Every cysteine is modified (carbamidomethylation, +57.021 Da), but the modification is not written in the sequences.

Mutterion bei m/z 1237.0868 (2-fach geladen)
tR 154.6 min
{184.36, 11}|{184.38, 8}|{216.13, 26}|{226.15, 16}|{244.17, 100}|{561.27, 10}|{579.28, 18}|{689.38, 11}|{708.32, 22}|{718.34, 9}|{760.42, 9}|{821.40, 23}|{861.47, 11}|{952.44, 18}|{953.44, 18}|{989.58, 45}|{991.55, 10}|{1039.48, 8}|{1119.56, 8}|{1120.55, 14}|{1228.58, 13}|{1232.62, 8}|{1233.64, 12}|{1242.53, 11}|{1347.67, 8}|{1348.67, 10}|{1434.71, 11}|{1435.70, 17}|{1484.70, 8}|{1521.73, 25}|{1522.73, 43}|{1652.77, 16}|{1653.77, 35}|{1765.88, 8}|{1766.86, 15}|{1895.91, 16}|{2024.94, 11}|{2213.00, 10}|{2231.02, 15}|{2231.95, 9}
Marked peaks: 216.13 = internal SK; 226.15 = y2-18; 244.17 = y2; 561.27 = b5-18; 579.28 = b5; 689.38 = y7; 708.32 = b6; 760.42 = y8; 821.40 = b7; 861.47 = y9; 952.44 = b8; 953.44 = b8 M+1; 1039.48 = b9; 1119.56 = y11; 1228.58 = p-17^2+; 1232.62 = y12; 1347.67 = y13; 1348.67 = y13 M+1; 1434.71 = y14; 1521.73 = y15; 1522.73 = y15 M+1; 1652.77 = y16; 1765.88 = y17; 2213.00 = b21-17
Top candidate: SFSKEELMSSDLEETAGSTSIPK
P(correct): 99%
Other candidates: -
Formula: C104H169N25O42S
Monoisotopic mass: 2472.1578 Da
Mass error: +0.5 ppm
Source protein: Nucleolar protein 56 (NOP56, O00567)
Neutral mass: 2472.159 Da
Residues whose order the peaks leave open: S1-E5, G17-I21, P22-K23

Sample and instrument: The sample was prepared from Homo sapiens. Recorded for this sample: material: high-grade serous ovarian tumour tissue; clinical group: high-grade serous ovarian cancer. For digestion, trypsin was used. Fragmentation used: HCD.